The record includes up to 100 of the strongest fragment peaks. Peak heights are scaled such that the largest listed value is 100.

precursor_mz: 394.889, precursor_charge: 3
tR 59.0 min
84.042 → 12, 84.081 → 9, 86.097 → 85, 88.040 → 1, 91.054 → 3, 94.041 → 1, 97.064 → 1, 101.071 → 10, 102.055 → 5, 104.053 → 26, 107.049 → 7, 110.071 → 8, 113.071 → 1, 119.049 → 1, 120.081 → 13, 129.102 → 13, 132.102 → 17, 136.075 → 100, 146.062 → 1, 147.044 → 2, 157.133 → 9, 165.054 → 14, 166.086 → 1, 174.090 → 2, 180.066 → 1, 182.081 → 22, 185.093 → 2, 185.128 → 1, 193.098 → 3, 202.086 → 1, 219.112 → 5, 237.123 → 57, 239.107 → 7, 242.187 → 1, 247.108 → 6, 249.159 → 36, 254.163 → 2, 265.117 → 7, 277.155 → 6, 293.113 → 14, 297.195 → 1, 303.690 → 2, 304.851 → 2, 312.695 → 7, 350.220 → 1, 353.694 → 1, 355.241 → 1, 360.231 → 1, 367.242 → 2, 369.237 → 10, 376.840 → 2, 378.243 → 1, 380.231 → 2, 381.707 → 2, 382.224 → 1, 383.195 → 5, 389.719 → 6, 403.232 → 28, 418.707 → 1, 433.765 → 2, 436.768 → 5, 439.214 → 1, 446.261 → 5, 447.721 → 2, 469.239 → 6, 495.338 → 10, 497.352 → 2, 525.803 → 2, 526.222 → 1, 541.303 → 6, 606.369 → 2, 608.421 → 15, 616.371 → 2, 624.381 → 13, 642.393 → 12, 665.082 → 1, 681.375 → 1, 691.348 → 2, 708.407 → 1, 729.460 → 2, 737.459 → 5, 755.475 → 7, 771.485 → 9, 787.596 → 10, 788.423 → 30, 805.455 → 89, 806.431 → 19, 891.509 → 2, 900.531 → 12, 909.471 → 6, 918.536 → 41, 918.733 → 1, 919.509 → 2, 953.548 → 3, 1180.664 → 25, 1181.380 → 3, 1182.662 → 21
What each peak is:
- 182.081: y1 +Y
- 439.214: y3 +KE
- 708.407: y5 +RI
- 805.455: y6 +P
- 403.232: y6^2
- 918.536: y7 +L
- 541.303: y8^2 +Y
- 265.117: b2 +TY
- 436.768: b7^2
- 293.113: y2-H2O
- 788.423: y6-NH3
- 900.531: y7-H2O
- 247.108: b2-H2O
- 237.123: a2
- 242.187: internal-IK
- 249.159: internal-YL-CO
- 254.163: internal-PR
- 277.155: internal-YL
- 367.242: internal-LPR
- 495.338: internal-PRIK
- 624.381: internal-PRIKE
- 84.081: immonium K-NH3
- 86.097: immonium L/I
- 102.055: immonium E
- 136.075: immonium Y
Best match: TYLPRIKEY
Reliability: 99%
Modified residues: none
Elemental formula: C56H87N13O15
Cleavages seen: 7 of 8
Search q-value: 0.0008
Source protein: Lysosomal-associated transmembrane protein 4A (LAPTM4A, Q15012)
Position in protein: 132-140
Protein's organism: Homo sapiens

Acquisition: Sample: Homo sapiens. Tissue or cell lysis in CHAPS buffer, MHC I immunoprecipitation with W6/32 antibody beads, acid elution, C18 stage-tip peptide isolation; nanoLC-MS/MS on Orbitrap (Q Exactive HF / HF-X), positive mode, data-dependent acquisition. Experimental condition: extract: MHC class I immunoprecipitated peptides. The peptides under study were measured in the absence of a protease digestion step.